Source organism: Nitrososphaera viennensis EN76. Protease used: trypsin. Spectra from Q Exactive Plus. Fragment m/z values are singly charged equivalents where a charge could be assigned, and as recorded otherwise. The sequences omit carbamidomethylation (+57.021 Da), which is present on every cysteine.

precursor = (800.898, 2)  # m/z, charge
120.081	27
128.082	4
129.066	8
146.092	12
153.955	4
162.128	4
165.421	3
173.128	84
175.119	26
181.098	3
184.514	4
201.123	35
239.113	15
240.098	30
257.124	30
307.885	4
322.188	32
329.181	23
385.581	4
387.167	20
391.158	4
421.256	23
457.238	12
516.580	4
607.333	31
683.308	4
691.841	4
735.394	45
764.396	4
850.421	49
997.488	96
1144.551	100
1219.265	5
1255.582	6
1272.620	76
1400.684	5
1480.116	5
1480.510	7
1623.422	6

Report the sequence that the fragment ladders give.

Precursor m/z 800.898, charge 2+, neutral mass 1599.781 Da.

y series | from C-terminus | start H2O + H+ (19.018):
y1 175.119: +156.101 = R
y2 322.188: +147.069 = F
y3 421.256: +99.068 = V
y4 607.333: +186.077 = W
y5 735.394: +128.061 = Q
y6 850.421: +115.027 = D
y7 997.488: +147.067 = F
y8 1144.551: +147.063 = F
y9 1272.620: +128.069 = Q
y10 1400.684: +128.064 = Q
MH+ exceeds the last y ion by 200.10, corresponding to a gap that fits L/I + S, or T + V (order open)

With a proton (1.007) as the starting point, the b ladder from the N-terminus reads:
b2 201.123: +200.116 = a gap that fits L/I + S, or T + V (order open)
b3 329.181: +128.058 = Q
b4 457.238: +128.057 = Q

Together the steps give <200.116>QQFFDQWVFR, with each open stretch written as its mass.

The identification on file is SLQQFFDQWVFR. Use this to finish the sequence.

200.116 = SL (calculated 200.116)
The whole peptide comes to 1599.783 Da, against 1599.781 measured.

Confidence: 99%
Interpreted peaks:
imm. F 120.081
a_2 173.128
y_1 175.119
b_2 201.123
internal-QQ 257.124
y_2 322.188
b_3 329.181
internal-FDQ 391.158
y_3 421.256
b_4 457.238
y_4 607.333
y_10-H2O++ 691.841
y_5 735.394
y_6 850.421
y_7 997.488
y_8 1144.551
y_9-NH3 1255.582
y_9 1272.620
y_10 1400.684